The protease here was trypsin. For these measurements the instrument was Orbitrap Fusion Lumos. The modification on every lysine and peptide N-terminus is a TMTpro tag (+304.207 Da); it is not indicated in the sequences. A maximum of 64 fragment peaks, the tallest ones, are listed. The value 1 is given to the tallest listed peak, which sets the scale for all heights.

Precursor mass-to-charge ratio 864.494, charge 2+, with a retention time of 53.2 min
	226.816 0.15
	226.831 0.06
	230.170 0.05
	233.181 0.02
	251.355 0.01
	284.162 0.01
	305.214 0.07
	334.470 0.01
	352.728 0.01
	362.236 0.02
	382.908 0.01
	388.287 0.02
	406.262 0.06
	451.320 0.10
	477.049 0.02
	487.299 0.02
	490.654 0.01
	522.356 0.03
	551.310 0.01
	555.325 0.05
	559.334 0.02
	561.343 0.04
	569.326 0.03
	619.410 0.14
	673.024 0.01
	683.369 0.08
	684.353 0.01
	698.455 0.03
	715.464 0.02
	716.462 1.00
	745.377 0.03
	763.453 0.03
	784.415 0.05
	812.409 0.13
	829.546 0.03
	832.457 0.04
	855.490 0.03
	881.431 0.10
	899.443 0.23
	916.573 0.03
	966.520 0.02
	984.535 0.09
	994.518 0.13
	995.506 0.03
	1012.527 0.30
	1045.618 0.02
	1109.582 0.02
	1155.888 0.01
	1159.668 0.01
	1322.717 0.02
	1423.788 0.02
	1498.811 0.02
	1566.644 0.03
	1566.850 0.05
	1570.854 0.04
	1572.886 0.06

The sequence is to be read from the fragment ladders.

For precursor m/z 864.494 and charge 2+: neutral mass 1726.973 Da.

y-ion series, C-terminus onward, starting at 19.018 (water plus a proton):
y1 451.320: +432.302 = K(+304.21)
y2 522.356: +71.036 = A
y3 619.410: +97.054 = P
y4 716.462: +97.052 = P
y5 829.546: +113.084 = L/I
y6 916.573: +87.027 = S
y7 1045.618: +129.045 = E
y8 1159.668: +114.050 = N
y9 1322.717: +163.049 = Y
The last y ion falls 405.26 short of MH+, which corresponds to T with the terminal +304.21

From a start of one proton (1.007), the b ions read from the N-terminal end:
b1 406.262: +405.255 = T with the terminal +304.21
b2 569.326: +163.064 = Y
b3 683.369: +114.043 = N
b4 812.409: +129.040 = E
b5 899.443: +87.034 = S
b6 1012.527: +113.084 = L/I
b7 1109.582: +97.055 = P
Remaining mass between the last b ion and MH+ - H2O: 600.39 = residues left unassigned

It matches TYNESLPPAK, which is 1726.975 Da by calculation. The masses do not tell L from I, so that choice is not read from the ladders.

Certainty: very high
Fragment assignments:
m/z 451.320: y1+
m/z 522.356: y2+
m/z 619.410: y3+
m/z 716.462: y4+
m/z 829.546: y5+
m/z 916.573: y6+
m/z 1045.618: y7+
m/z 1159.668: y8+
m/z 1322.717: y9+
m/z 406.262: b1+
m/z 569.326: b2+
m/z 683.369: b3+
m/z 812.409: b4+
m/z 899.443: b5+
m/z 1012.527: b6+
m/z 1109.582: b7+
m/z 698.455: y4-H2O+
m/z 551.310: b2-H2O+
m/z 881.431: b5-H2O+
m/z 994.518: b6-H2O+
m/z 995.506: b6-NH3+
m/z 784.415: a4+
m/z 984.535: a6+
m/z 855.490: p-H2O++
m/z 305.214: intact tag